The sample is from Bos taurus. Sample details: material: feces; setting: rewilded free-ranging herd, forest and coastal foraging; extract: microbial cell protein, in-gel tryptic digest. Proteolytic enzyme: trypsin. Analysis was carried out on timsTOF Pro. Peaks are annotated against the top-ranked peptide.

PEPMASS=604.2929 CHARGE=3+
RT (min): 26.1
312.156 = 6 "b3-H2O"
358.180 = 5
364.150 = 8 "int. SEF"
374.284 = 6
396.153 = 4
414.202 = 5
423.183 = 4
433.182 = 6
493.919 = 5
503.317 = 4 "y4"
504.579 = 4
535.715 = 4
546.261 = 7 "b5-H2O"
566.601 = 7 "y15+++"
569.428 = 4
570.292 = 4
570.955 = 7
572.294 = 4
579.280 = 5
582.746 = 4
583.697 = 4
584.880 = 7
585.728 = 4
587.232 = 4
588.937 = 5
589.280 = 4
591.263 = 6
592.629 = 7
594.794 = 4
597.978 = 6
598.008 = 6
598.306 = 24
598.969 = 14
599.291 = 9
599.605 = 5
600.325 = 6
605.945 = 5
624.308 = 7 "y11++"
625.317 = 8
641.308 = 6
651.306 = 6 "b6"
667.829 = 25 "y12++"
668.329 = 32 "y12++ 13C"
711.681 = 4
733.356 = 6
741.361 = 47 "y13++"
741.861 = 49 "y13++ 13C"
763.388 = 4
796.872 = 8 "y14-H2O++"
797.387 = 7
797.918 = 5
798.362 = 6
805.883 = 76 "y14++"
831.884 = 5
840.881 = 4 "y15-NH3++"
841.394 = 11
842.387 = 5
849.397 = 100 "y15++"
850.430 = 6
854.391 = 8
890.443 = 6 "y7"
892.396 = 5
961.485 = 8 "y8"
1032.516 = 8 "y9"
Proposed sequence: LSEFSSQAAEEEEKVK
ID confidence: near certain
Other candidates: none in contention
Modified residues: none | Mass error: -3.5 ppm | Explained intensity: 59% | Cleavages seen: 10 of 15 | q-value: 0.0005 | Measured neutral mass: 1809.857 Da | Order taken from the database: E13-K16